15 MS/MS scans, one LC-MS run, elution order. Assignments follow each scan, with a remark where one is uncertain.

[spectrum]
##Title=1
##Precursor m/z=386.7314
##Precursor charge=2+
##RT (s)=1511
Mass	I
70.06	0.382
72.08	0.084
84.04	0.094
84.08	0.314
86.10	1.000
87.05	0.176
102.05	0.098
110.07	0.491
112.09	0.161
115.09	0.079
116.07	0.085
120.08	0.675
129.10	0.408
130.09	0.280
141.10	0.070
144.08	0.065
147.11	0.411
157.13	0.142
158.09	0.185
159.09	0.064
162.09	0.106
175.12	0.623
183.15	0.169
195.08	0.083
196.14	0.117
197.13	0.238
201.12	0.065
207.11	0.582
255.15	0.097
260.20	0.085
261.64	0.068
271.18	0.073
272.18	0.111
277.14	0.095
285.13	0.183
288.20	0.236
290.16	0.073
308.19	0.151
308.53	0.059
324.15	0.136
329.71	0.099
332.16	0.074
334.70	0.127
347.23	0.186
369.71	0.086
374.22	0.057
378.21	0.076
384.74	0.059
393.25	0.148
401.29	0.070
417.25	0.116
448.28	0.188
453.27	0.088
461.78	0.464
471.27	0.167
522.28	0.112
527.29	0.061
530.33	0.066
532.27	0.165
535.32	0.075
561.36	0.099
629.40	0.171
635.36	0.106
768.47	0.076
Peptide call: NPITSIK
Assignment confidence: 99%
Competing matches: -
Calculated monoisotopic mass: 771.4491 Da
Peak annotations: 70.06 imm P; 84.08 imm K-NH3; 86.10 imm L/I; 87.05 a1; 129.10 y1-H2O; 130.09 y1-NH3; 147.11 y1; 195.08 b2-NH3; 260.20 y2; 272.18 y5-H2O++; 329.71 y6++; 347.23 y3; 448.28 y4; 561.36 y5

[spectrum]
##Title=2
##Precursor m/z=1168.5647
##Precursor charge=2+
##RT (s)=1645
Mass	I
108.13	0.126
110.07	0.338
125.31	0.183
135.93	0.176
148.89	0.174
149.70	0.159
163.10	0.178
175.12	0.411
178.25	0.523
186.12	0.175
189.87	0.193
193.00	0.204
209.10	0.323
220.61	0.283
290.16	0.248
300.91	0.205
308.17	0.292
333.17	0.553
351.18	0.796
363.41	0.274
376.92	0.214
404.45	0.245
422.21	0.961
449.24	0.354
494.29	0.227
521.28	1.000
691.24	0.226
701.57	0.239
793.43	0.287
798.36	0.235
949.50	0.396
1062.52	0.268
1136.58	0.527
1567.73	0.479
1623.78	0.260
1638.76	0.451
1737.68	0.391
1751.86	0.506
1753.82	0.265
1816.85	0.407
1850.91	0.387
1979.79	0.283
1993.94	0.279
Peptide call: NVHAVIANYM(ox)EEGQTTLHHR
Assignment confidence: 90%
Competing matches: -
Calculated monoisotopic mass: 2335.1128 Da
Peak annotations: 110.07 imm H; 175.12 y1; 186.12 a2; 308.17 VHA internal; 333.17 b3-H2O; 351.18 b3; 422.21 b4; 449.24 y3; 521.28 b5; 949.50 y8; 1567.73 y13-CH4SO; 1638.76 y14-CH4SO; 1751.86 y15-CH4SO; 1850.91 y16-CH4SO

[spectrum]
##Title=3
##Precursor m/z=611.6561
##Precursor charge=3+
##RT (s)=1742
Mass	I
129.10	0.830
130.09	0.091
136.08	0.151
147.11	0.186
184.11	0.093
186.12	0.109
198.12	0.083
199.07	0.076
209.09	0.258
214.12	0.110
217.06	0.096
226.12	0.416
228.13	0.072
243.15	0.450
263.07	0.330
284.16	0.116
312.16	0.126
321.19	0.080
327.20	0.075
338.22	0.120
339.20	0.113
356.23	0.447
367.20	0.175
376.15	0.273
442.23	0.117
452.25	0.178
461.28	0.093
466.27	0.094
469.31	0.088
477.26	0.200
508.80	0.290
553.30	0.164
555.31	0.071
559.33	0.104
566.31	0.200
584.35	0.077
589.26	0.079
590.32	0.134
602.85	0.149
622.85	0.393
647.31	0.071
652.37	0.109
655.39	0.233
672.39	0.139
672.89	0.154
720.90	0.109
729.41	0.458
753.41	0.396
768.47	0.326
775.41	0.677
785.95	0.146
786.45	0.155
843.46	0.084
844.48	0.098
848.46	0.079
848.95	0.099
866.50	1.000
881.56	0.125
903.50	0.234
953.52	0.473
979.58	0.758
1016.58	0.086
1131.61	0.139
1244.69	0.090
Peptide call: M(ox)DINVLDIKGQETGRK
Assignment confidence: 99%
Competing matches: -
Calculated monoisotopic mass: 1831.9462 Da
Peak annotations: 129.10 y1-H2O; 130.09 y1-NH3; 147.11 y1; 199.07 b2-CH4SO; 263.07 b2; 312.16 b3-CH4SO; 327.20 INV internal; 376.15 b3; 442.23 DINV internal; 452.25 y8++; 461.28 y4; 508.80 y9++; 566.31 y10++; 589.26 b5; 590.32 y5; 622.85 y11++; 672.39 y12++; 672.89 y12++ isotope; 720.90 y13-NH3++; 729.41 y13++; 775.41 y7; 785.95 y14++; 786.45 y14++ isotope; 843.46 y15++; 903.50 y8; 1016.58 y9; 1131.61 y10; 1244.69 y11

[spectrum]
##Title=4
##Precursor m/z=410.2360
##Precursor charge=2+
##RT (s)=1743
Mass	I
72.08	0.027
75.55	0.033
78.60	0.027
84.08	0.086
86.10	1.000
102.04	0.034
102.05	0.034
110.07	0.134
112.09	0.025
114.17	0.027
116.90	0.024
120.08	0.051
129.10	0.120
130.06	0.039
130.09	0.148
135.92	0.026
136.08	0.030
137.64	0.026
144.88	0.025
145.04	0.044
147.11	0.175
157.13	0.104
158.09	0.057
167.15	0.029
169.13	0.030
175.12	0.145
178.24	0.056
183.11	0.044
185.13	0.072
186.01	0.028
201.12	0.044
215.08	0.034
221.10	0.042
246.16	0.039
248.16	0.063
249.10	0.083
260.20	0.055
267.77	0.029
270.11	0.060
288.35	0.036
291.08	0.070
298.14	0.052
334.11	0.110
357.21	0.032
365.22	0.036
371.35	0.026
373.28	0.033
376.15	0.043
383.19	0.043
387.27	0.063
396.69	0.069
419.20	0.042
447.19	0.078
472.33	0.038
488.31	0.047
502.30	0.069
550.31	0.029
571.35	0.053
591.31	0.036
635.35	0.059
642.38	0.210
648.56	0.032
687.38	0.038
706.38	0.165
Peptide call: IAM(ox)DLLK
Assignment confidence: 99%
Competing matches: -
Calculated monoisotopic mass: 818.4572 Da
Peak annotations: 84.08 imm K-NH3; 86.10 imm L/I; 129.10 y1-H2O; 130.09 y1-NH3; 147.11 y1; 157.13 a2; 185.13 b2; 260.20 y2; 334.11 AM(ox)D internal; 373.28 y3; 376.15 M(ox)DL internal; 383.19 b4-CH4SO; 419.20 a4; 447.19 b4; 488.31 y4; 571.35 y5-CH4SO; 635.35 y5; 642.38 y6-CH4SO; 706.38 y6

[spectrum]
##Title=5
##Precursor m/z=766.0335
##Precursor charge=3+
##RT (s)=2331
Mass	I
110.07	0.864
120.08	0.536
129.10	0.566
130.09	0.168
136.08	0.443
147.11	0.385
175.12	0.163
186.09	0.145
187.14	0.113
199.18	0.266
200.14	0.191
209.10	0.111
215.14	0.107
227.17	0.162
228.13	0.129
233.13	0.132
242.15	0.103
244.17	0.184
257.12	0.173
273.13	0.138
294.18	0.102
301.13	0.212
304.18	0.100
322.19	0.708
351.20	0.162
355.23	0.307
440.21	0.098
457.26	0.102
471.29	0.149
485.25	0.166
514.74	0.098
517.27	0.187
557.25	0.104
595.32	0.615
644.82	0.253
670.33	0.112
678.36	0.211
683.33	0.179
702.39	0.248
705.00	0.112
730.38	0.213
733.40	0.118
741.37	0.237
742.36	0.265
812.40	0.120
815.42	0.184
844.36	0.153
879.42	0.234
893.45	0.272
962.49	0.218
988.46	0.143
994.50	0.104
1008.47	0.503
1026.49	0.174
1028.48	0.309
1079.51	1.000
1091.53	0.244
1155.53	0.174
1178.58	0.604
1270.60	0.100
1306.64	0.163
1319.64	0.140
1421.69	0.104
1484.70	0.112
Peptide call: LAHYANAATDIEFHM(ox)PFGFK
Assignment confidence: 99%
Competing matches: -
Calculated monoisotopic mass: 2295.0783 Da
Peak annotations: 110.07 imm H; 120.08 imm F; 129.10 y1-H2O; 130.09 y1-NH3; 136.08 imm Y; 147.11 y1; 186.09 AN internal; 209.10 AH internal; 257.12 ANA internal; 273.13 HY-CO internal; 294.18 y2; 301.13 HY internal; 304.18 b3-H2O; 322.19 b3; 351.20 y3; 440.21 y7++; 457.26 a4; 485.25 b4; 514.74 b10++; 595.32 y5; 670.33 b6; 678.36 y6-CH4SO; 741.37 b7; 742.36 y6; 812.40 b8; 815.42 y7-CH4SO; 879.42 y7; 962.49 y8-CH4SO; 1026.49 y8; 1028.48 b10; 1091.53 y9-CH4SO; 1155.53 y9; 1270.60 b12; 1319.64 y11-CH4SO; 1484.70 y12
Probable second peptide in the scan: LLQVADYNVAAAER, 2+, precursor 766.91. Ions: 175.12 y1; 227.17 b2; 355.23 b3; 517.27 y5; 730.38 y7; 893.45 y8; 1008.47 y9; 1079.51 y10; 1178.58 y11; 1306.64 y12

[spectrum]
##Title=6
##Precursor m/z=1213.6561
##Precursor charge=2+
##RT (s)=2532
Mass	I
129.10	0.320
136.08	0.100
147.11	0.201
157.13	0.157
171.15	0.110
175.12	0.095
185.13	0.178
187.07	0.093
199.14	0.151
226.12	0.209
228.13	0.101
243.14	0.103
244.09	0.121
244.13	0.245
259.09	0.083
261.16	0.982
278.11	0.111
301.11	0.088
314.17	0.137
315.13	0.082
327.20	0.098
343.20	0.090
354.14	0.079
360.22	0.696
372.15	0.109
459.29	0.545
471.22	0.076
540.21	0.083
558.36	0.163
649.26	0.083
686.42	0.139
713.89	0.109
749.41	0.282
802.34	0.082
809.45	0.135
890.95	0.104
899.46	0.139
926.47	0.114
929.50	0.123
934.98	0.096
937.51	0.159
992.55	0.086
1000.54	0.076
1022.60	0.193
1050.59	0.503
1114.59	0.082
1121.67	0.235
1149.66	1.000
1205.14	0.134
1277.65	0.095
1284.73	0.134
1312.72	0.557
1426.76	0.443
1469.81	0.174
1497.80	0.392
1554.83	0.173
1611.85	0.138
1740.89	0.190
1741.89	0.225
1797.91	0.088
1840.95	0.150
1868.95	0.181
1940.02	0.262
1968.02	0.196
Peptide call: AIEEPLRQIVYNAGGEGAVVVNK
Assignment confidence: 99%
Competing matches: -
Calculated monoisotopic mass: 2425.2965 Da
Peak annotations: 129.10 y1-H2O; 136.08 imm Y; 147.11 y1; 157.13 a2; 171.15 VV-CO internal; 185.13 b2; 187.07 GE internal; 199.14 VV internal; 228.13 GAV internal; 243.14 y2-H2O; 244.09 GGE internal; 244.13 y2-NH3; 259.09 EE internal; 261.16 y2; 278.11 YN internal; 301.11 GGEG internal; 314.17 b3; 315.13 AGGE internal; 327.20 GAVV internal; 343.20 y3-NH3; 360.22 y3; 459.29 y4; 558.36 y5; 686.42 y7; 713.89 b12++; 749.41 b13++; 809.45 b7; 890.95 b17-NH3++; 899.46 b17++; 926.47 b18-NH3++; 929.50 y10; 934.98 b18++; 937.51 b8; 992.55 y19++; 1000.54 y11; 1022.60 a9; 1050.59 b9; 1114.59 y12; 1121.67 a10; 1149.66 b10; 1205.14 precursor-NH3++; 1277.65 y13; 1284.73 a11; 1312.72 b11; 1426.76 b12; 1469.81 a13; 1497.80 b13; 1554.83 b14; 1611.85 b15; 1740.89 b16; 1741.89 b16 isotope; 1797.91 b17; 1840.95 a18; 1868.95 b18; 1940.02 a19; 1968.02 b19

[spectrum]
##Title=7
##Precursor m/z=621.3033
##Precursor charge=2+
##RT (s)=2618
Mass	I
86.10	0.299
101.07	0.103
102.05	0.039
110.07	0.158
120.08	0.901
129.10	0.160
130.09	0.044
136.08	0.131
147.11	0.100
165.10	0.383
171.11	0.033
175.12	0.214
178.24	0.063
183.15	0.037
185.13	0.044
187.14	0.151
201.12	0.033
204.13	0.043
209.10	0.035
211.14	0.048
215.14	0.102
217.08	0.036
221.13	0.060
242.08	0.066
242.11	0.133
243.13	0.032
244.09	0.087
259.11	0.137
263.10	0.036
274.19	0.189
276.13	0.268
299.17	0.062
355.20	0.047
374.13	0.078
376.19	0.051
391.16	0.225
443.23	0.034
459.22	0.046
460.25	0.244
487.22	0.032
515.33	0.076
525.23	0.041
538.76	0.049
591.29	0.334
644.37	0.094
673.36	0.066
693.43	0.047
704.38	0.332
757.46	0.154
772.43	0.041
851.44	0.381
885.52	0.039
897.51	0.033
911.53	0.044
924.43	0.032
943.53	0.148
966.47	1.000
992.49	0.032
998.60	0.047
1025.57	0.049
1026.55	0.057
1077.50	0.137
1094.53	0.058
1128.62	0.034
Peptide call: FQDFLMGEVR
Assignment confidence: 99%
Competing matches: -
Calculated monoisotopic mass: 1240.5910 Da
Peak annotations: 86.10 imm L/I; 101.07 imm Q; 102.05 imm E; 120.08 imm F; 175.12 y1; 244.09 QD internal; 259.11 b2-NH3; 263.10 DF internal; 274.19 y2; 276.13 b2; 374.13 b3-NH3; 376.19 DFL internal; 391.16 b3; 443.23 y4-NH3; 460.25 y4; 538.76 y9-H2O++; 591.29 y5; 704.38 y6; 851.44 y7; 966.47 y8; 1077.50 y9-NH3; 1094.53 y9
Probable second peptide in the scan: LGQWIEVQIR, 2+, precursor 621.35. Ions: 171.11 b2; 299.17 b3; 515.33 y4; 644.37 y5; 757.46 y6; 943.53 y7; 1128.62 y9

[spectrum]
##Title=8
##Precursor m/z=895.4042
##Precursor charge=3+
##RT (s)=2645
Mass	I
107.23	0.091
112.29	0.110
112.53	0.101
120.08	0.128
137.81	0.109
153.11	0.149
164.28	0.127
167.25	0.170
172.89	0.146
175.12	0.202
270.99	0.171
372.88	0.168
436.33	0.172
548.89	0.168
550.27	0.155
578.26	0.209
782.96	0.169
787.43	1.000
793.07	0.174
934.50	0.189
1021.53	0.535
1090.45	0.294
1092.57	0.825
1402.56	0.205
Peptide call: DPEVHYYDADQC(cam)VASFPLATTER
Assignment confidence: 90%
Competing matches: -
Calculated monoisotopic mass: 2683.1860 Da
Peak annotations: 120.08 imm F; 175.12 y1; 578.26 b5; 787.43 y7; 934.50 y8; 1021.53 y9; 1090.45 b9; 1092.57 y10

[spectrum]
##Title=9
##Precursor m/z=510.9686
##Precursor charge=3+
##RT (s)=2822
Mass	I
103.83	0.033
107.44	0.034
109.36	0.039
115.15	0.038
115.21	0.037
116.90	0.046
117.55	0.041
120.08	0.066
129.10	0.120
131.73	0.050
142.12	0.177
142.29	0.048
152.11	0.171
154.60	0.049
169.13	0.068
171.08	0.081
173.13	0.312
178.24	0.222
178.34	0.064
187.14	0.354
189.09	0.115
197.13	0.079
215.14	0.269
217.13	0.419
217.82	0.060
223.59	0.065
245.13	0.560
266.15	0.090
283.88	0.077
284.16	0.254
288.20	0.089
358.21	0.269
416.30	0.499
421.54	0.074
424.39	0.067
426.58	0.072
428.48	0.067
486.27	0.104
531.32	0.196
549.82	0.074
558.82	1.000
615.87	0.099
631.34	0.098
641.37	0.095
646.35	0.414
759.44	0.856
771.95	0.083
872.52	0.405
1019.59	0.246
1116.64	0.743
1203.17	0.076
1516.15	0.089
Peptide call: LTSIPFILDDLRK
Assignment confidence: 99%
Competing matches: -
Calculated monoisotopic mass: 1529.8817 Da
Peak annotations: 120.08 imm F; 129.10 y1-H2O; 171.08 TS-H2O internal; 187.14 a2; 189.09 TS internal; 197.13 b2-H2O; 215.14 b2; 217.13 PF-CO internal; 245.13 PF internal; 284.16 b3-H2O; 358.21 IPF internal; 416.30 y3; 531.32 y4; 549.82 y9-H2O++; 558.82 y9++; 641.37 b6-H2O; 646.35 y5; 759.44 y6; 872.52 y7; 1019.59 y8; 1116.64 y9

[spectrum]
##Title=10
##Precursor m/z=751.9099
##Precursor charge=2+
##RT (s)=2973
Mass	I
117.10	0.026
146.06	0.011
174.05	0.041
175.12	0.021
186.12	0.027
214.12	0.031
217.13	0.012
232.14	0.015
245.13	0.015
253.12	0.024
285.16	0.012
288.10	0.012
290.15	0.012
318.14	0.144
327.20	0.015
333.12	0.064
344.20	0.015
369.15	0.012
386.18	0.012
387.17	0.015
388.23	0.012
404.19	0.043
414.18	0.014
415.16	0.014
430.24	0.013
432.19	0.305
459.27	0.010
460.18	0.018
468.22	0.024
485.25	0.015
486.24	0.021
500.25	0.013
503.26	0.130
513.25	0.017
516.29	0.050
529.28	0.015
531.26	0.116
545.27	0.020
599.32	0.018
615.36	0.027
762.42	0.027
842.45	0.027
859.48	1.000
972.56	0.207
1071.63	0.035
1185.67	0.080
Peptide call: none found

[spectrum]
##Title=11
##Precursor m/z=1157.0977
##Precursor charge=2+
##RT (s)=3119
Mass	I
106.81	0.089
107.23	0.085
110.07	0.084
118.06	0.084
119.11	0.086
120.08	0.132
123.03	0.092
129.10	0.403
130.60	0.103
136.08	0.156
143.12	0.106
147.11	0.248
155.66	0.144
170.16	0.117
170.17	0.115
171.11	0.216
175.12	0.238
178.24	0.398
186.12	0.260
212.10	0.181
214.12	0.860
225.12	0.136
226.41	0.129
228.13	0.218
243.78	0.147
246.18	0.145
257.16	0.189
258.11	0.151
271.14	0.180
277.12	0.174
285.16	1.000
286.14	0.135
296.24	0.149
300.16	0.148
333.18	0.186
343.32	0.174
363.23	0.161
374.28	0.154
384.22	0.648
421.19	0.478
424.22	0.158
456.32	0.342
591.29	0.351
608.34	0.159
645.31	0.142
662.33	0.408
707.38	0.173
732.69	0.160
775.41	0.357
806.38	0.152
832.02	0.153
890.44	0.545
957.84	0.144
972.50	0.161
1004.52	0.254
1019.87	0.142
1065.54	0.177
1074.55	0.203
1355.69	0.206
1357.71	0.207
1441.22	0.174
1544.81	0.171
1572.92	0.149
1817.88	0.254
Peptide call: NVAVIGGGNSGLEAAIDLAGIC(cam)NK
Assignment confidence: 90%
Competing matches: -
Calculated monoisotopic mass: 2312.1794 Da
Peak annotations: 129.10 y1-H2O; 147.11 y1; 186.12 a2; 214.12 b2; 228.13 IGG internal; 257.16 a3; 285.16 b3; 300.16 GLE internal; 384.22 b4; 421.19 y3; 591.29 y5; 662.33 y6; 775.41 y7; 890.44 y8

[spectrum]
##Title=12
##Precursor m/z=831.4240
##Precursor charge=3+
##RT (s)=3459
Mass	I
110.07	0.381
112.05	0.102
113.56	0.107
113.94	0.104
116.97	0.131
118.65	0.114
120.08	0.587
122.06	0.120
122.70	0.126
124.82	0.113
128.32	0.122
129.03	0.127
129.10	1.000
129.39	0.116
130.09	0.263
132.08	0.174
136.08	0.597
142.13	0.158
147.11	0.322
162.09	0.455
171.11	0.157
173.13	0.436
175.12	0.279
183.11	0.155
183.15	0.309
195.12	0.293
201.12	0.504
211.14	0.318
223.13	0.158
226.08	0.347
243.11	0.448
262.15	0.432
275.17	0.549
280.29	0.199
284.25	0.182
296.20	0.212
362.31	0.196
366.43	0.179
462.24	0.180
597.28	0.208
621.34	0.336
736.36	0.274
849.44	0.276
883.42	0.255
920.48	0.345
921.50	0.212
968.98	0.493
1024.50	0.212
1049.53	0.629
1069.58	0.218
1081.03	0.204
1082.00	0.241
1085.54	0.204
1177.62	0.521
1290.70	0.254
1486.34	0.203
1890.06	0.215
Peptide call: ISINQTATEDEIKEALDFLREG
Assignment confidence: 90%
Competing matches: -
Calculated monoisotopic mass: 2491.2442 Da
Peak annotations: 120.08 imm F; 173.13 a2; 183.11 b2-H2O; 201.12 b2; 296.20 b3-H2O; 621.34 y5; 736.36 y6; 849.44 y7; 920.48 y8; 968.98 y17++; 1024.50 y18-NH3++; 1049.53 y9; 1081.03 y19-H2O++; 1177.62 y10; 1290.70 y11

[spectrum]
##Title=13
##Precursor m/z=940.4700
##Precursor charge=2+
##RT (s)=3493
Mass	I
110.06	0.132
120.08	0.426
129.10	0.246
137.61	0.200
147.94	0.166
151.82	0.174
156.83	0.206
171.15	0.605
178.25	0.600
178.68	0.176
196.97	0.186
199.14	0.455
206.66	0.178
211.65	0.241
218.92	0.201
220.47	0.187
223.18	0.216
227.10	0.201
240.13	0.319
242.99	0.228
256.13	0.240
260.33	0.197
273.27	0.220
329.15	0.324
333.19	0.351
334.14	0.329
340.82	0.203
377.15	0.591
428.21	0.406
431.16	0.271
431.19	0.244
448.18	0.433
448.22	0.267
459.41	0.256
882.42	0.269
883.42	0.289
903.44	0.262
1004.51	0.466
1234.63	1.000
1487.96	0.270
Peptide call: VVNDFAPAAIFTWDWK
Assignment confidence: 90%
Competing matches: -
Calculated monoisotopic mass: 1878.9305 Da
Peak annotations: 120.08 imm F; 129.10 y1-H2O; 171.15 a2; 199.14 b2; 240.13 APA internal; 329.15 VND internal; 333.19 y2; 334.14 DFA internal; 377.15 NDF internal; 428.21 b4; 431.19 y3-NH3; 448.18 NDFA internal; 448.22 y3; 882.42 y6; 883.42 y6 isotope; 1234.63 y10

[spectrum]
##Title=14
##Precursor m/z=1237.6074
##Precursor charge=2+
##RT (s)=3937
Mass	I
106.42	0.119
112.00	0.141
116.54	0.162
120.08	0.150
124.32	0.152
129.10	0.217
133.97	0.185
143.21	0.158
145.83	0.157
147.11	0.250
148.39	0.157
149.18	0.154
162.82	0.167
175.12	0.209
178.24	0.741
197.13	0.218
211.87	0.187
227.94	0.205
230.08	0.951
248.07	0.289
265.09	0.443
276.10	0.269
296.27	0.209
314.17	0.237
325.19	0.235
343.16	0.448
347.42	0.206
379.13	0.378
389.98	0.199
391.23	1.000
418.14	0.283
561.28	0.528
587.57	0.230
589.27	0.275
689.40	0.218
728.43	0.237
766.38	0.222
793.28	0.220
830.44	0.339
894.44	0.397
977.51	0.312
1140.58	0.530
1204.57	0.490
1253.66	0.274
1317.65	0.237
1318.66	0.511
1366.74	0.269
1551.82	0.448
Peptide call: DNIQM(ox)QINALLYFQIM(ox)DPFK
Assignment confidence: 90%
Competing matches: -
Calculated monoisotopic mass: 2473.2022 Da
Peak annotations: 120.08 imm F; 129.10 y1-H2O; 147.11 y1; 230.08 b2; 343.16 b3; 391.23 y3; 766.38 y6; 830.44 y7-CH4SO; 894.44 y7; 977.51 y8-CH4SO; 1204.57 y9; 1253.66 y10-CH4SO; 1317.65 y10; 1366.74 y11-CH4SO; 1551.82 y13-CH4SO

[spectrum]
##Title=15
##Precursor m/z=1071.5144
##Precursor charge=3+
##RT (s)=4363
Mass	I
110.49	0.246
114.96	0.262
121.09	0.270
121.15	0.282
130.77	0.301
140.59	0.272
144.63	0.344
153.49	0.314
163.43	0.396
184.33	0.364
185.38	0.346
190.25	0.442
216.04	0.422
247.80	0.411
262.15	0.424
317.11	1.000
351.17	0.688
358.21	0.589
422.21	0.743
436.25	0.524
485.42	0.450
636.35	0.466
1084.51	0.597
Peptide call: DSNFSVNAGLGVTLM(ox)DHLQISANYNIAM(ox)GK
Assignment confidence: 60%
Competing matches: -
Peak annotations: 317.11 b3; 351.17 y3; 358.21 y4-CH4SO; 422.21 y4; 1084.51 y10

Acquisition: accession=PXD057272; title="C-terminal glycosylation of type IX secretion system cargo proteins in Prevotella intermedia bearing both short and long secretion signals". The material is from Prevotella intermedia ATCC 25611 = DSM 20706. The sample: strain: ATCC 25611; medium: brain-heart infusion and tryptic soy broth with hemin, vitamin K and cysteine; time: 24 h growth. Protein digestion was performed with trypsin. These spectra were measured on Orbitrap Fusion Lumos.